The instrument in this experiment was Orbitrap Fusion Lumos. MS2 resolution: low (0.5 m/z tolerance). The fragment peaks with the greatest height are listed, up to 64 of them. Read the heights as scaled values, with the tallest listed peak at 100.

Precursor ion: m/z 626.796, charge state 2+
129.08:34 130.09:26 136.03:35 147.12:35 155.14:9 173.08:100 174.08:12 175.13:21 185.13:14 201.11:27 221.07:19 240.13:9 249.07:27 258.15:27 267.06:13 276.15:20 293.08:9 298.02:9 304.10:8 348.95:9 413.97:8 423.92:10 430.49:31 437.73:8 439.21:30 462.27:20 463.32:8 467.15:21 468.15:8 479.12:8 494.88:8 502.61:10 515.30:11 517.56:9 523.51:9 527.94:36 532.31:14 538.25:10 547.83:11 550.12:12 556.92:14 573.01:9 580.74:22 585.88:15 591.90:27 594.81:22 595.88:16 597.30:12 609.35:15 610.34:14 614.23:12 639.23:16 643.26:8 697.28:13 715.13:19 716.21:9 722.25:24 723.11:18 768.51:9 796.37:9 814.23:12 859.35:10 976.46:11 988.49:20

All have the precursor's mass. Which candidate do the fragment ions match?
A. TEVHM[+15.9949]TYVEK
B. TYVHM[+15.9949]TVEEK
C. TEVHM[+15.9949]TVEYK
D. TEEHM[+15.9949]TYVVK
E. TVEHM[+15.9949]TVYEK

Selected: E, TVEHM[+15.9949]TVYEK. b and y ions with a match: 9 for A, 4 for B, 9 for C, 2 for D and 11 for E.

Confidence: near certain, 99%
Peak annotations:
* 129.08 = y(1)-H2O
* 136.03 = Imm-Y
* 147.12 = y(1)
* 173.08 = a(2)
* 201.11 = b(2)
* 258.15 = y(2)-H2O
* 276.15 = y(2)
* 439.21 = y(3)
* 462.27 = y(7)^2
* 467.15 = b(4)
* 468.15 = b(4) iso1
* 538.25 = y(4)
* 614.23 = b(5)
* 639.23 = y(5)
* 697.28 = b(6)-H2O
* 796.37 = b(7)-H2O